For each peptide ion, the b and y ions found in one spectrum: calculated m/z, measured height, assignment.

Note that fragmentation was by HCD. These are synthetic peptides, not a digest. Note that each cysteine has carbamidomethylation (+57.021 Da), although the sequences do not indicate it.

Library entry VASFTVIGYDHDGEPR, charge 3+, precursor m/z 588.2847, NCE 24
• 171.113; 37 <b2>
• 258.145; 9 <b3>
• 272.172; 20 <y2>
• 355.664; 2 <y6^2>
• 458.236; 5 <y4>
• 494.710; 3 <y8^2>
• 506.261; 3 <b5>
• 523.220; 20 <y9^2>
• 573.263; 3 <y5>
• 579.762; 35 <y10^2>
• 605.329; 2 <b6>
• 629.297; 23 <y11^2>
• 679.820; 47 <y12^2>
• 710.322; 4 <y6>
• 753.355; 22 <y13^2>
• 796.871; 100 <y14^2>
• 825.349; 4 <y7>
• 832.389; 31 <y15^2>
• 988.412; 3 <y8>
• 1045.433; 13 <y9>
• 1158.517; 7 <y10>

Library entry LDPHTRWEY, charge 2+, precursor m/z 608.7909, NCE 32
• 182.081; 12 <y1>
• 229.118; 7 <b2>
• 446.209; 49 <y6^2>
• 494.735; 100 <y7^2>
• 518.254; 2 <b8^2>
• 552.249; 5 <y8^2>
• 653.304; 7 <y4>
• 720.379; 1 <b6>
• 754.352; 50 <y5>
• 891.411; 28 <y6>
• 988.464; 29 <y7>
• 1103.490; 2 <y8>

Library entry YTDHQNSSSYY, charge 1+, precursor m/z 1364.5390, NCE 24
• 517.204; 15 <b4>
• 645.263; 64 <b5>
• 759.306; 41 <b6>
• 846.338; 41 <b7>
• 848.342; 23 <y7>
• 933.370; 32 <b8>
• 985.401; 33 <y8>
• 1020.402; 42 <b9>
• 1100.428; 19 <y9>
• 1183.465; 100 <b10>
• 1201.476; 6 <y10>